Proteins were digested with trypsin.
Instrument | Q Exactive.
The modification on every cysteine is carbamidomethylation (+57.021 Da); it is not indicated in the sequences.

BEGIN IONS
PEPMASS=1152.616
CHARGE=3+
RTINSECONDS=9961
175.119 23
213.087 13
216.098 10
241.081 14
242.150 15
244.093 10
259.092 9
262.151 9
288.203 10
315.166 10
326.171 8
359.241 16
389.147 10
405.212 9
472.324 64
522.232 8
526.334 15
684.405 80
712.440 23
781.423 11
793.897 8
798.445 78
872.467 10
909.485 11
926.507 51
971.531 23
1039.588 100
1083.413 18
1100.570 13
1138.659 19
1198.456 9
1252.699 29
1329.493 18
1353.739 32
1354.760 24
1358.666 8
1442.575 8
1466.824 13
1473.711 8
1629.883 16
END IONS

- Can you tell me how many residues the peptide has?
  A total of 30 residues.

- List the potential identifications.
  KGQVLSVCVEEENIIQYITNVLQNPDLALR (prob. 99%)

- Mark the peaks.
  y1 (175.119), y2 (288.203), y3 (359.241), y4 (472.324), y6 (684.405), y7 (798.445), y8 (926.507), y9 (1039.588), y10 (1138.659), y11 (1252.699), y12 (1353.739), y13 (1466.824), y14 (1629.883), b5 (526.334), b7 (712.440), b8 (872.467), b9 (971.531), b10 (1100.570), b12 (1358.666), y7-NH3 (781.423), y8-NH3 (909.485), int(PD) (213.087), int(TN) (216.098), int(EE-H2O) (241.081), int(IQ) (242.150), int(EN) (244.093), int(EE) (259.092), int(TNV) (315.166), int(PDL) (326.171), int(CVE) (389.147), int(IQY) (405.212)